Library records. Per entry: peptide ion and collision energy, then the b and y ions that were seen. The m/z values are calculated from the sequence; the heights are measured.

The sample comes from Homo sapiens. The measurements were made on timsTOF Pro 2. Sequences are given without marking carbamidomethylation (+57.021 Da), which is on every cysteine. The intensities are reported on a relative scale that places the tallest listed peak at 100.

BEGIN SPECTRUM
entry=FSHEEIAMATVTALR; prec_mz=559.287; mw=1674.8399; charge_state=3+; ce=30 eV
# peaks
- 288.203 = 24 y(2)
- 359.240 = 31 y(3)
- 366.224 = 41 y(7)++
- 407.690 = 46 b(7)++
- 460.288 = 100 y(4)
- 501.209 = 39 b(4)
- 559.253 = 45 b(10)++
- 559.356 = 71 y(5)
- 630.252 = 23 b(5)
- 659.311 = 54 b(12)++
- 660.404 = 81 y(6)
- 731.441 = 45 y(7)
- 743.336 = 47 b(6)
- 814.373 = 61 b(7)
- 862.482 = 57 y(8)
- 945.413 = 46 b(8)
- 1016.451 = 35 b(9)
- 1117.498 = 27 b(10)
END SPECTRUM

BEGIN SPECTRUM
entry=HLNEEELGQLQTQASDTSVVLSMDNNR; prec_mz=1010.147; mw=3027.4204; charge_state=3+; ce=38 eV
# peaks
- 365.193 = 64 b(3)
- 403.205 = 41 y(3)
- 518.232 = 87 y(4)
- 525.746 = 38 b(9)++
- 582.288 = 43 b(10)++
- 618.306 = 28 y(11)++
- 623.278 = 38 b(5)
- 649.272 = 38 y(5)
- 696.841 = 49 b(12)++
- 736.304 = 100 y(6)
- 752.321 = 22 b(6)
- 754.854 = 30 y(14)++
- 760.871 = 30 b(13)++
- 796.389 = 39 b(14)++
- 839.905 = 28 b(15)++
- 849.388 = 43 y(7)
- 865.405 = 23 b(7)
- 869.407 = 45 y(16)++
- 897.419 = 28 b(16)++
- 922.427 = 28 b(8)
- 933.437 = 12 y(17)++
- 947.943 = 34 b(17)++
- 948.457 = 48 y(8)
- 989.979 = 32 y(18)++
- 991.458 = 39 b(18)++
- 1040.993 = 43 b(19)++
- 1047.525 = 11 y(9)
- 1050.485 = 21 b(9)
- 1054.008 = 35 y(19)++
- 1082.519 = 39 y(20)++
- 1090.527 = 47 b(20)++
- 1134.557 = 30 y(10)
- 1139.061 = 21 y(21)++
- 1147.069 = 40 b(21)++
- 1163.569 = 36 b(10)
- 1190.585 = 40 b(22)++
- 1235.605 = 5 y(11)
- 1291.628 = 24 b(11)
- 1313.619 = 33 b(24)++
- 1332.625 = 10 y(24)++
- 1350.632 = 5 y(12)
- 1437.664 = 16 y(13)
- 1508.701 = 32 y(14)
- 1591.771 = 13 b(14)
- 1636.760 = 28 y(15)
END SPECTRUM

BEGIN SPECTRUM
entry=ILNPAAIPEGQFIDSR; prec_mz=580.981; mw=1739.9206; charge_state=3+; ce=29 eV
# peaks
- 227.175 = 67 b(2)
- 262.151 = 65 y(2)
- 341.218 = 47 b(3)
- 377.178 = 50 y(3)
- 476.230 = 85 y(8)++
- 490.262 = 40 y(4)
- 524.757 = 66 y(9)++
- 580.345 = 76 b(6)
- 581.299 = 41 y(10)++
- 637.330 = 56 y(5)
- 693.429 = 50 b(7)
- 700.862 = 100 y(13)++
- 765.389 = 66 y(6)
- 822.410 = 51 y(7)
- 919.525 = 35 b(9)
- 951.453 = 48 y(8)
- 1048.506 = 85 y(9)
- 1161.590 = 51 y(10)
- 1232.627 = 36 y(11)
END SPECTRUM

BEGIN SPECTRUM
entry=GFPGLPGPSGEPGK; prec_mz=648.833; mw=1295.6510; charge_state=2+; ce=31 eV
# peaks
- 301.187 = 37 y(3)
- 359.171 = 49 b(4)
- 472.255 = 57 b(5)
- 487.251 = 49 y(5)
- 569.308 = 18 b(6)
- 671.336 = 15 y(7)
- 728.357 = 28 y(8)
- 825.410 = 100 y(9)
- 938.494 = 30 y(10)
- 995.516 = 59 y(11)
- 996.479 = 16 b(11)
- 1092.568 = 26 y(12)
- 1150.553 = 17 b(13)
END SPECTRUM

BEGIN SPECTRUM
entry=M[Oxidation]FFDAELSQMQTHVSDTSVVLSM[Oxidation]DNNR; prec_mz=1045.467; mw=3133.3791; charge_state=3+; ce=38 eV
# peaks
- 289.162 = 74 y(2)
- 295.111 = 58 b(2)
- 532.264 = 88 y(9)++
- 628.244 = 56 b(5)
- 665.267 = 26 y(5)
- 683.817 = 90 y(12)++
- 752.299 = 61 y(6)
- 865.383 = 80 y(7)
- 870.370 = 51 b(7)
- 942.401 = 88 b(16)++
- 957.402 = 70 b(8)
- 959.950 = 97 y(17)++
- 964.452 = 25 y(8)
- 1025.470 = 94 y(18)++
- 1063.520 = 56 y(9)
- 1085.975 = 11 b(19)++
- 1133.015 = 100 y(20)++
- 1135.509 = 98 b(20)++
- 1150.552 = 82 y(10)
- 1192.051 = 58 b(21)++
- 1216.501 = 22 b(10)
- 1251.600 = 25 y(11)
- 1289.597 = 41 y(23)++
- 1309.085 = 53 b(23)++
- 1344.560 = 43 b(11)
- 1347.111 = 61 y(24)++
- 1366.598 = 68 b(24)++
- 1366.627 = 11 y(12)
- 1420.645 = 91 y(25)++
END SPECTRUM

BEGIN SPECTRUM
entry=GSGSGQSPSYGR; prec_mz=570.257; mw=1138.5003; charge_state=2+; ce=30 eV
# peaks
- 232.140 = 9 y(2)
- 346.136 = 10 b(5)
- 395.204 = 15 y(3)
- 474.194 = 6 b(6)
- 482.236 = 20 y(4)
- 561.226 = 15 b(7)
- 579.289 = 100 y(5)
- 658.279 = 1 b(8)
- 666.321 = 98 y(6)
- 745.311 = 6 b(9)
- 794.379 = 10 y(7)
- 851.401 = 60 y(8)
- 908.374 = 5 b(10)
- 938.433 = 16 y(9)
- 995.454 = 4 y(10)
END SPECTRUM

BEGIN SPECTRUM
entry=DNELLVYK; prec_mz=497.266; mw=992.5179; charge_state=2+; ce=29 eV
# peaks
- 230.077 = 14 b(2)
- 310.176 = 65 y(2)
- 359.120 = 14 b(3)
- 409.245 = 60 y(3)
- 472.204 = 14 b(4)
- 522.329 = 100 y(4)
- 585.288 = 7 b(5)
- 635.413 = 61 y(5)
- 764.455 = 49 y(6)
- 878.498 = 12 y(7)
END SPECTRUM

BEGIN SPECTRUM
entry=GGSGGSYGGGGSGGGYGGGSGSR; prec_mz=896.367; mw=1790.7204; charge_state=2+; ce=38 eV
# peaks
- 259.104 = 17 b(4)
- 262.151 = 12 y(2)
- 316.125 = 13 b(5)
- 319.172 = 11 y(3)
- 403.157 = 43 b(6)
- 406.204 = 30 y(4)
- 463.226 = 34 y(5)
- 520.247 = 26 y(6)
- 566.221 = 59 b(7)
- 577.269 = 100 y(7)
- 623.242 = 52 b(8)
- 680.263 = 57 b(9)
- 737.285 = 24 b(10)
- 740.332 = 38 y(8)
- 794.306 = 49 b(11)
- 797.354 = 39 y(9)
- 854.375 = 79 y(10)
- 881.338 = 41 b(12)
- 911.397 = 70 y(11)
- 938.360 = 20 b(13)
- 995.381 = 26 b(14)
- 998.429 = 32 y(12)
- 1052.403 = 14 b(15)
- 1055.450 = 36 y(13)
- 1112.472 = 34 y(14)
- 1169.493 = 47 y(15)
- 1215.466 = 21 b(16)
- 1226.515 = 57 y(16)
- 1272.488 = 8 b(17)
- 1329.509 = 7 b(18)
- 1386.531 = 9 b(19)
- 1389.578 = 30 y(17)
- 1473.562 = 14 b(20)
- 1476.610 = 2 y(18)
- 1530.584 = 2 b(21)
- 1533.631 = 10 y(19)
- 1617.616 = 10 b(22)
END SPECTRUM

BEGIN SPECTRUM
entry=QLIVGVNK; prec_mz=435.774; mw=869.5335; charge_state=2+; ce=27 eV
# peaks
- 261.156 = 21 y(2)
- 355.234 = 28 b(3)
- 360.224 = 24 y(3)
- 417.246 = 100 y(4)
- 511.324 = 9 b(5)
- 516.314 = 64 y(5)
- 629.398 = 55 y(6)
- 742.482 = 10 y(7)
END SPECTRUM

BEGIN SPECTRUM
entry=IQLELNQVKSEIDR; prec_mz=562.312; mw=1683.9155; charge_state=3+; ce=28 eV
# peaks
- 242.150 = 31 b(2)
- 423.738 = 31 y(7)++
- 487.767 = 51 y(8)++
- 544.788 = 31 y(9)++
- 601.330 = 40 y(10)++
- 665.852 = 63 y(11)++
- 722.394 = 100 y(12)++
- 747.400 = 9 y(6)
- 786.423 = 56 y(13)++
END SPECTRUM